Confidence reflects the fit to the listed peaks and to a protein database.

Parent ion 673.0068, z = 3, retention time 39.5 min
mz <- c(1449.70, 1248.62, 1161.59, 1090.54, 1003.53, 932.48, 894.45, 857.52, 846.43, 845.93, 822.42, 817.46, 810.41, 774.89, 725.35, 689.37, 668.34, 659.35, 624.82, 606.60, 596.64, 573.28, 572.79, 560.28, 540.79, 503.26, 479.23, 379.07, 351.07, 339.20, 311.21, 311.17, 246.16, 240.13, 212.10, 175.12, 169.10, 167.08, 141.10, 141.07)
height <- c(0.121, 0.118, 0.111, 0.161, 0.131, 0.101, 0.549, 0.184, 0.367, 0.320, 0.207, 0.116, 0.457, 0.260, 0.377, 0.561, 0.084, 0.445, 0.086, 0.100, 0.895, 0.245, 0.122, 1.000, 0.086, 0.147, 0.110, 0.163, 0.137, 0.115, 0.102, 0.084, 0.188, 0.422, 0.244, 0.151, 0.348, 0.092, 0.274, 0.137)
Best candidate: ASAPAAVNSSASADKPLSNMK
Confidence: 0.99
Precursor error: +2.0 ppm
Intensity explained: 67%
From protein: Poly [ADP-ribose] polymerase 1 (PARP1, P09874)
Location: 374-394
Taxon: Homo sapiens
Residues whose order the peaks leave open: A1-A3, P16-L17, S18-K21
Peak labels: b2-H2O+ 141.07, internal AP-CO 141.10, internal AP 169.10, b3-H2O+ 212.10, internal APA 240.13, internal APAA 311.17, internal PAAV 339.20, y4+ 479.23, y11-NH3++ 572.79, y18+++ 596.64, y12++ 624.82, y13++ 668.34, y6+ 689.37, y14++ 725.35, y15++ 774.89, y16++ 810.41, y7+ 817.46, y17++ 845.93, y17++ M+1 846.43, y18++ 894.45, y8+ 932.48, y9+ 1003.53, y10+ 1090.54, y11+ 1161.59, y12+ 1248.62, y14+ 1449.70

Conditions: Taxonomy: Homo sapiens. Frag. method: HCD.